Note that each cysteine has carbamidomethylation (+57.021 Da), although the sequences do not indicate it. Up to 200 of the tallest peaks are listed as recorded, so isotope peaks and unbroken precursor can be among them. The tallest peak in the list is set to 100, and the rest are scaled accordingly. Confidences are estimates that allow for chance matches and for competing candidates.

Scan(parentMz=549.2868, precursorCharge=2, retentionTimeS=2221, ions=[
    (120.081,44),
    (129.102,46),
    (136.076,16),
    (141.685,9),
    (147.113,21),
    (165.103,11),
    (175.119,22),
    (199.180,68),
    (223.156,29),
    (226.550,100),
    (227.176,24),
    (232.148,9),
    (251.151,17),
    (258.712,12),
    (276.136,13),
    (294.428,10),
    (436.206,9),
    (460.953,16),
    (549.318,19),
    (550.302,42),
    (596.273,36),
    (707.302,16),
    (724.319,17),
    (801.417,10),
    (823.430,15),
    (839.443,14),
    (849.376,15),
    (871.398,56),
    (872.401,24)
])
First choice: LIFQTCTSK (0.98)
Molecular formula: C48H80N12O15S; Theoretical neutral mass: 1096.5587 Da; Error: +0.3 ppm; Bonds covered: 3 of 8; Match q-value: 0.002
Peak labels: 147.113 = y1, 596.273 = y5, 871.398 = y7, 436.206 = y7^2, 227.176 = b2, 129.102 = y1-18, 707.302 = y6-17, 199.180 = a2, 276.136 = int(FQ), 120.081 = imm(F), 872.401 = y7 M+1

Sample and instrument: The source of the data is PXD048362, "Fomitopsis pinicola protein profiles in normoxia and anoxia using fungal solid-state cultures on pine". Source organism: Fomitopsis pinicola. Protease for the digest: trypsin. Spectra from Orbitrap Exploris 480.